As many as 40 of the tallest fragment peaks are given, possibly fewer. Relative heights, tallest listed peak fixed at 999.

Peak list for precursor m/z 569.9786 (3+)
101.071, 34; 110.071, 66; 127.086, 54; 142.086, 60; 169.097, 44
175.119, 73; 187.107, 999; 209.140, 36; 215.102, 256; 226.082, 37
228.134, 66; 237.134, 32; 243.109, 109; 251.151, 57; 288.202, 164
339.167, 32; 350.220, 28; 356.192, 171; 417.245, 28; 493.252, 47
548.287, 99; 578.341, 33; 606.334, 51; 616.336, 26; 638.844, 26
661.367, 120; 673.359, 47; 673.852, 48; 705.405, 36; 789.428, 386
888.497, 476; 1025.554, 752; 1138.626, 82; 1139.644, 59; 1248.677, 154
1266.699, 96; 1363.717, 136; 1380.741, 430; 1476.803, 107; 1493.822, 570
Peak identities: 101.071 -> immonium Q; 110.071 -> immonium H; 175.119 -> y1+; 187.107 -> a2+; 209.140 -> internal HV-CO; 215.102 -> b2+; 228.134 -> internal LN; 237.134 -> internal HV; 243.109 -> internal NQ; 251.151 -> internal LH; 288.202 -> y2+; 350.220 -> internal LHV; 356.192 -> internal LNQ; 417.245 -> y3+; 493.252 -> internal NQLH; 548.287 -> y4+; 661.367 -> y5+; 789.428 -> y6+; 888.497 -> y7+; 1025.554 -> y8+; 1248.677 -> y10-H2O+; 1266.699 -> y10+; 1363.717 -> y11-NH3+; 1380.741 -> y11+; 1476.803 -> y12-NH3+; 1493.822 -> y12+
Candidates, best first: {"DVLNQLHVQLMELR": 0.99}
Mods: none | Formula: C74H126N22O22S | Calculated monoisotopic mass: 1706.9138 Da | Mass error: +0.1 ppm | Share of listed intensity explained: 90% | Bonds covered: 11 of 13 | Observed mass: 1706.914 Da | Residues whose order the peaks leave open: D1-V2, Q5-L6

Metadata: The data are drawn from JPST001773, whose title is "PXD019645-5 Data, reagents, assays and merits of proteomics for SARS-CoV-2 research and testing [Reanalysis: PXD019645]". The protease here was trypsin. Spectrometer: Orbitrap Fusion Lumos.